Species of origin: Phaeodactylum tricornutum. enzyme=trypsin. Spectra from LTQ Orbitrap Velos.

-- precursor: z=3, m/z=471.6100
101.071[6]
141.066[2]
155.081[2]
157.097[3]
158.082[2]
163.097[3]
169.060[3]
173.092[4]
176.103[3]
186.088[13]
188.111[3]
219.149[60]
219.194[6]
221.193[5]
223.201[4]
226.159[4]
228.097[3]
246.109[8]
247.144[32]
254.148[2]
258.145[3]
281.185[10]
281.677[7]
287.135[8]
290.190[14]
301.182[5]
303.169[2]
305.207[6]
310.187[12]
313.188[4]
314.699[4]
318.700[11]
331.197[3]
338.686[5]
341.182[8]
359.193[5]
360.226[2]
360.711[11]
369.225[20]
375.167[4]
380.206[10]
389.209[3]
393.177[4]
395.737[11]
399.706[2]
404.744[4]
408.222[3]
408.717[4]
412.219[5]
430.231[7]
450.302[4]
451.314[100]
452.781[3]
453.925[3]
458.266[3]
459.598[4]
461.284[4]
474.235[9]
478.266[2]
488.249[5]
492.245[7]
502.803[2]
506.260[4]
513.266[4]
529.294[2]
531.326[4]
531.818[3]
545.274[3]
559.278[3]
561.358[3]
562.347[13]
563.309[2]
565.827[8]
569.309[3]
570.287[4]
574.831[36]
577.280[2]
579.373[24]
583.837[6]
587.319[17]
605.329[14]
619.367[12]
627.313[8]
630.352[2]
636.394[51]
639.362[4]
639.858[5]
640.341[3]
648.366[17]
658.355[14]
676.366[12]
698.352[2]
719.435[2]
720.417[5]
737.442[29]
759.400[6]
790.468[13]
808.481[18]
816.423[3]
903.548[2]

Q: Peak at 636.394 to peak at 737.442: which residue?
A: Observed difference: 101.048. Matching residue: threonine (T). Residue mass: 101.048.

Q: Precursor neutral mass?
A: 1411.808 Da. Working: subtract the proton mass 1.00728 from the m/z, then multiply by 3.

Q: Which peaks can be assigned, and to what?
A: Imm-Q 101.07, internal AT-H2O 155.08, internal AT 173.09, internal GQ 186.09, a2 219.15, y1++ 226.16, internal SGT-H2O 228.10, internal SGT 246.11, b2 247.14, y2-NH3++ 281.68, internal TGQ 287.14, y2++ 290.19, y3-NH3++ 310.19, y3++ 318.70, internal SGTI 359.19, y4-H2O++ 360.23, y4-NH3++ 360.71, y4++ 369.23, internal FSGT 393.18, y5-H2O++ 395.74, y5++ 404.74, y1 451.31, y6-NH3++ 452.78, y6++ 461.28, b5-H2O 474.24, b5 492.25, y7-H2O++ 502.80, y2-NH3 562.35, y9-H2O++ 574.83, y2 579.37, y9++ 583.84, b6-H2O 587.32, b6 605.33, y3-NH3 619.37, y3 636.39, y10-H2O++ 648.37, b7-H2O 658.36, b7 676.37, y4-H2O 719.44, y4-NH3 720.42, y4 737.44, b8-H2O 759.40, y5-H2O 790.47, y5 808.48, b9-H2O 816.42, y6-H2O 903.55

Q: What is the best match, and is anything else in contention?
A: {"VFSGTIATGQK[iTRAQ8plex]": "99%"}

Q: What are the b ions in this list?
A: b2, b5, b6 and b7.

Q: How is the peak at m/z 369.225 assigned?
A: Assignment for m/z 369.225: y4++, i.e. the last 4 residues (TGQK), charge 2+.